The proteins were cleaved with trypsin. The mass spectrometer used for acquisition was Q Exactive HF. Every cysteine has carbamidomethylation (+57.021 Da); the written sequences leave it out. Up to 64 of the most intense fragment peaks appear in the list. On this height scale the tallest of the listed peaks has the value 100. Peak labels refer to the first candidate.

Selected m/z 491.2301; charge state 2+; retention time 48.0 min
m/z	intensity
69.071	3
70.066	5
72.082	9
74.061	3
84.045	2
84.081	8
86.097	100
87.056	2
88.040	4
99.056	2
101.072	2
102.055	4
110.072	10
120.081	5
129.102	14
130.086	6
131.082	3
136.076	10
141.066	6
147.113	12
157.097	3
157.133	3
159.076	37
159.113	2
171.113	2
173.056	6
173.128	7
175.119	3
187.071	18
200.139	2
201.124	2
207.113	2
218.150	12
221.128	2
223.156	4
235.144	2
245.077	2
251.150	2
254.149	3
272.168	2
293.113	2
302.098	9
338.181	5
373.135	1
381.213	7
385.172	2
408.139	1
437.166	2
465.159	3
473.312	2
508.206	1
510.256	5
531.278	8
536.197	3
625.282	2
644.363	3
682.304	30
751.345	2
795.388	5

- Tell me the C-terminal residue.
  Lysine [K].

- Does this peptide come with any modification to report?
  Negative.

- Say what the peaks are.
  immonium E-H2O (84.045) | immonium K-NH3 (84.081) | immonium L/I (86.097) | a1 (88.040) | immonium E (102.055) | y1-H2O (129.102) | y1-NH3 (130.086) | immonium Y (136.076) | y1 (147.113) | a2 (159.076) | internal IG (171.113) | internal GD (173.056) | b2 (187.071) | y2-H2O (200.139) | y2-NH3 (201.124) | y2 (218.150) | internal DE (245.077) | internal EY (293.113) | internal GDE (302.098) | y3 (381.213) | internal DEY (408.139) | internal GDEY (465.159) | y4 (510.256) | y5 (625.282) | y6 (682.304) | y7 (795.388)

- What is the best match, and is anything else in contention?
  DAIGDEYAK - very high

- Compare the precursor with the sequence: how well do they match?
  The calculated m/z comes out at 491.2298, for an error of +0.6 ppm.

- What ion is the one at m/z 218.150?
  The ion y2 gives the peak at m/z 218.150; it corresponds to the last 2 residues (AK), charge 1+.

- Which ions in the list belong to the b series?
  b2.